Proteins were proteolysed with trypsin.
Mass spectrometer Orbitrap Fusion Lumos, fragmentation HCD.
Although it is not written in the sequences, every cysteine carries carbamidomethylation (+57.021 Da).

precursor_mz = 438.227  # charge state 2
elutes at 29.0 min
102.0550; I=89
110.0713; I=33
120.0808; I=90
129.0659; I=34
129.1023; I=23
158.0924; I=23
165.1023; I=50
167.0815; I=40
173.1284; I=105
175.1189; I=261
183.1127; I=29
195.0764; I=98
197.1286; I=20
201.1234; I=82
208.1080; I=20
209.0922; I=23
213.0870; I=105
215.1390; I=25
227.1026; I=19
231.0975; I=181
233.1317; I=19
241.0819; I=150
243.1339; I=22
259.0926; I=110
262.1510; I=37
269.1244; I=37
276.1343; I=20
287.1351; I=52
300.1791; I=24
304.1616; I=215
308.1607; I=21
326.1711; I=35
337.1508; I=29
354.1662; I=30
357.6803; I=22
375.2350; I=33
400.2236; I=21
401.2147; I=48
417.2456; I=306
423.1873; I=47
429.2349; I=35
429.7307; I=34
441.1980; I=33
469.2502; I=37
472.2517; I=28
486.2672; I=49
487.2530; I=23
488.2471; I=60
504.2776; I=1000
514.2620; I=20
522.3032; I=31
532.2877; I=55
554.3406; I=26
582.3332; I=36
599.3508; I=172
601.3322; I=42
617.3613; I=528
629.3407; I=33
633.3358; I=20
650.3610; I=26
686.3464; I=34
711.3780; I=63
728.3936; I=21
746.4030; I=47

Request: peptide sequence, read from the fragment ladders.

The precursor is at m/z 438.227, its charge is 2+, and its neutral mass is 874.439 Da.

y series | from C-terminus | start H2O + H+ (19.018):
y1 175.1189: +156.1011 = R
y3 375.2350: +200.1161 = possibly L/I + S, or T + V
y4 504.2776: +129.0426 = E
y5 617.3613: +113.0837 = L/I
y6 746.4030: +129.0417 = E
Going from the last y ion to the whole peptide (MH+): 129.04 = E

Putting the steps together: EELE{200.1161}R. This is not a full sequence. I and L are not distinguished.

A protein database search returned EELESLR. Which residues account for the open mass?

SL accounts for the 200.1161 gap (calc. 200.116).
The peptide's calculated mass is 874.440 Da.

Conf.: near certain, 98%
Explained peaks: 102.0550 -> a1, 158.0924 -> y1-NH3, 173.1284 -> int(SL-CO), 175.1189 -> y1, 183.1127 -> int(SL-H2O), 201.1234 -> int(SL), 215.1390 -> int(EL-CO), 231.0975 -> a2, 241.0819 -> b2-H2O, 243.1339 -> int(EL), 259.0926 -> b2, 300.1791 -> y5-H2O 2+, 354.1662 -> b3-H2O, 375.2350 -> y3, 486.2672 -> y4-H2O, 487.2530 -> y4-NH3, 504.2776 -> y4, 599.3508 -> y5-H2O, 617.3613 -> y5, 728.3936 -> y6-H2O, 746.4030 -> y6